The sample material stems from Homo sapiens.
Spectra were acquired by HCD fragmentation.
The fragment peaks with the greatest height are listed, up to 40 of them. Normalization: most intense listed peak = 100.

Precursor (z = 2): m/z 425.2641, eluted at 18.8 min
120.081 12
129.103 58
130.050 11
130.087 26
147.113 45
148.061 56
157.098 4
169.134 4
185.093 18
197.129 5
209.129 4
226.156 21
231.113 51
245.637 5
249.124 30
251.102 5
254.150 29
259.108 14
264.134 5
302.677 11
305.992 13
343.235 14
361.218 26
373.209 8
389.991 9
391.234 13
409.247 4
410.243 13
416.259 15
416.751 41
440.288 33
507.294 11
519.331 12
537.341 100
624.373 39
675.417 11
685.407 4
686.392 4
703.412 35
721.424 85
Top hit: KPSPPPVK, probability 0.99
Theoretical neutral mass: 848.5120 Da; Precursor mass error: +2.0 ppm; From protein: Exocyst complex component 8 (EXOC8, Q8IYI6); Position in protein: 370-377; Protein's organism: Homo sapiens; Order not fixed by the main ion series: none
Peaks accounted for:
120.081 12 none
129.103 58 y1-18
130.050 11 none
130.087 26 y1-17
147.113 45 y1
148.061 56 none
157.098 4 int PS-28
169.134 4 int PV-28
185.093 18 int PS
197.129 5 int PV
209.129 4 b2-17
226.156 21 b2
231.113 51 none
245.637 5 b5-17(2+)
249.124 30 none
251.102 5 none
254.150 29 b5(2+)
259.108 14 none
264.134 5 none
302.677 11 b6(2+)
305.992 13 none
343.235 14 y3
361.218 26 y7(2+)
373.209 8 none
389.991 9 none
391.234 13 int PPPV
409.247 4 none
410.243 13 b4
416.259 15 parent-18(2+)
416.751 41 parent-17(2+)
440.288 33 y4
507.294 11 b5
519.331 12 none
537.341 100 y5
624.373 39 y6
675.417 11 a7
685.407 4 b7-18
686.392 4 b7-17
703.412 35 b7
721.424 85 y7